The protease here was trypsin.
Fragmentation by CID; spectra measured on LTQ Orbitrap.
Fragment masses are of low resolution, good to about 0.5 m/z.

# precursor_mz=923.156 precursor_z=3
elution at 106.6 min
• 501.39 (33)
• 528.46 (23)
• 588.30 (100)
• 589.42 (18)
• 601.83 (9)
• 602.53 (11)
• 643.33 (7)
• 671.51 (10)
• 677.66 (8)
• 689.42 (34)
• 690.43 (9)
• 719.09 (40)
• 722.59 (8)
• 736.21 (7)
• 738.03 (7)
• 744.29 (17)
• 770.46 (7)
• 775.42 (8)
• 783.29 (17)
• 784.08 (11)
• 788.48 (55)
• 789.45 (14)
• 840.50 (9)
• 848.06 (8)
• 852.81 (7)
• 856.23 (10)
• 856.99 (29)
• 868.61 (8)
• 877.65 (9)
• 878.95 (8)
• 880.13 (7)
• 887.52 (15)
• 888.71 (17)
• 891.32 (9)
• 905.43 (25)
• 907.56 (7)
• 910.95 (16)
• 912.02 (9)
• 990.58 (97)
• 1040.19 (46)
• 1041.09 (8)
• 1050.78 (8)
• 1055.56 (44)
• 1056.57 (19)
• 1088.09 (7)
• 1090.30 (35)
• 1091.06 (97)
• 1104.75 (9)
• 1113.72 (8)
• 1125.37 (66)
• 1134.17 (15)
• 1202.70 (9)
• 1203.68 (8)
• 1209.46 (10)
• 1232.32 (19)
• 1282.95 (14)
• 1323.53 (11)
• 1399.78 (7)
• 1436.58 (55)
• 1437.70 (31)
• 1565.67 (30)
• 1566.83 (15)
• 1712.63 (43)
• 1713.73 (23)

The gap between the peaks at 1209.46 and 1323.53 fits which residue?
Gap: 114.07 | Match: asparagine (N) | Residue mass: 114.04

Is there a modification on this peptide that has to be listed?
Yes. To be listed: acetylation on the N-terminus.

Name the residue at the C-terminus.
Lysine [K].

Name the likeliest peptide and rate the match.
{"(ac)-SAASSITAIHVENIEFPAVVTSPVTGK": 0.99}

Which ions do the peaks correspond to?
y5+ (501.39) | y6+ (588.30) | y7+ (689.42) | y8+ (788.48) | y9+ (887.52) | y11+ (1055.56) | y11++ (528.46) | y12+ (1202.70) | y12++ (601.83) | b12+ (1209.46) | b13+ (1323.53) | b14+ (1436.58) | b14++ (719.09) | b15+ (1565.67) | b15++ (783.29) | b16+ (1712.63) | b16++ (856.99) | b17++ (905.43) | b19++ (990.58) | b20++ (1040.19) | b21++ (1091.06) | b22++ (1134.17) | b24++ (1232.32) | b25++ (1282.95) | y8-H2O+ (770.46) | b16-H2O++ (848.06) | y6+ isotope (589.42) | y7+ isotope (690.43) | y8+ isotope (789.45) | y11+ isotope (1056.57) | y12+ isotope (1203.68) | b14+ isotope (1437.70) | b15+ isotope (1566.83) | b16+ isotope (1713.73)

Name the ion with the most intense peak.
m/z 588.30 is labelled y6+, which refers to the last 6 residues (SPVTGK), charge 1+.

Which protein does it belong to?
Chalcone-flavonone isomerase family protein (KIW84_066406, A0A9D5ADT0, Pisum sativum), residues 2 to 28.

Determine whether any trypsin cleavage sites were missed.
No missed sites.